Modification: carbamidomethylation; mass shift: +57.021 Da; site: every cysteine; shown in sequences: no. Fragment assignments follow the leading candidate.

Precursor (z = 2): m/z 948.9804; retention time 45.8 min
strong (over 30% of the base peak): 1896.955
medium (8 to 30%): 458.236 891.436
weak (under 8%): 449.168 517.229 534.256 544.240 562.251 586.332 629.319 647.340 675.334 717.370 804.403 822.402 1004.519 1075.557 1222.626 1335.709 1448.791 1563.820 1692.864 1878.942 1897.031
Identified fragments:
- 458.236: y4
- 586.332: y5 +K
- 717.370: y6 +M
- 804.403: y7 +S
- 891.436: y8 +S
- 1004.519: y9 +L
- 1075.557: y10 +A
- 1222.626: y11 +F
- 1335.709: y12 +L
- 1448.791: y13 +L
- 1563.820: y14 +D
- 1692.864: y15 +E
- 449.168: b4
- 562.251: b5 +L
- 675.334: b6 +L
- 822.402: b7 +F
- 544.240: b5-H2O
- 534.256: a5
- 647.340: a6
- 1896.955: prec
Assignment: GFEDLLFALSSMKPADR - 99%
Modified residues: none
Molecular formula: C85H133N21O26S
Monoisotopic mass: 1895.9451 Da
Mass error: +0.6 ppm
Share of listed intensity explained: 96%
Protein: Glycosyltransferase (CCNA_00466, A0A0H3C5G9)
Taxon: Caulobacter vibrioides

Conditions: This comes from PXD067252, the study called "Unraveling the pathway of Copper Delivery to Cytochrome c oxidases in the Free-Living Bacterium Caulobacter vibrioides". The sample derives from Caulobacter vibrioides NA1000. Sample details: strain: NA1000; material: whole cells. For digestion, trypsin was used. Which instrument? timsTOF Pro.